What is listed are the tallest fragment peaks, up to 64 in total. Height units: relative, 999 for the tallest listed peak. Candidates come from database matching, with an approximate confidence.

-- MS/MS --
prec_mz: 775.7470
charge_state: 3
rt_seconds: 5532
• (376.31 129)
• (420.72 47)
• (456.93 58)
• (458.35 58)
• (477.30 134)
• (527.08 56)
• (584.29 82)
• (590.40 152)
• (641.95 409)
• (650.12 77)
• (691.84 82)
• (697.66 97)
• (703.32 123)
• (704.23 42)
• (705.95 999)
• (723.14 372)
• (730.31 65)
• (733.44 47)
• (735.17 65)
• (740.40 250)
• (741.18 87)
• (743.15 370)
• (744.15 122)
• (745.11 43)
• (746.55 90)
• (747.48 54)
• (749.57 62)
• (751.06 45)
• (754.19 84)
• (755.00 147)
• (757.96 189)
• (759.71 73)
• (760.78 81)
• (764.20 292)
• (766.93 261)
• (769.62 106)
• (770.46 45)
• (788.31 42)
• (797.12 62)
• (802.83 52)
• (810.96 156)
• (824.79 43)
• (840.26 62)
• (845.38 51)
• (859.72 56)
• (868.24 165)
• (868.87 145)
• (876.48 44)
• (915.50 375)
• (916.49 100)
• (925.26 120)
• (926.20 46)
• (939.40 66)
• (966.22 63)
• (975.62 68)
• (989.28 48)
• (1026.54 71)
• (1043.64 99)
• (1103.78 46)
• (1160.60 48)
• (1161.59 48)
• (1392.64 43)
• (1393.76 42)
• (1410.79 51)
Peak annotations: 376.31 is y1, 420.72 is b4++, 458.35 is y6++, 477.30 is y2, 584.29 is b7++, 590.40 is y3, 641.95 is b8++, 703.32 is b3, 704.23 is b3 M+1, 705.95 is b9++, 743.15 is y11++, 754.19 is b10++, 810.96 is b11++, 868.24 is b12++, 915.50 is y6, 916.49 is y6 M+1, 925.26 is b13++, 939.40 is b5, 975.62 is b14++, 1043.64 is y7, 1392.64 is b9-H2O, 1393.76 is b9-H2O M+1, 1410.79 is b9
Peptide: [TMT6plex]-YFYHVNNDQPIDLTK[TMT6plex] (0.99)
Formula: C102[13C]8H163N23[15N]2O30
Monoisotopic mass: 2324.2207 Da
Species: Mus musculus
Neutral mass: 2324.219 Da
Residues whose order the peaks leave open: Y1-Y3

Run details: The biological material was derived from Mus musculus. Digested with trypsin. The method of fragmentation was CID. Fragment tolerance: 0.5 m/z.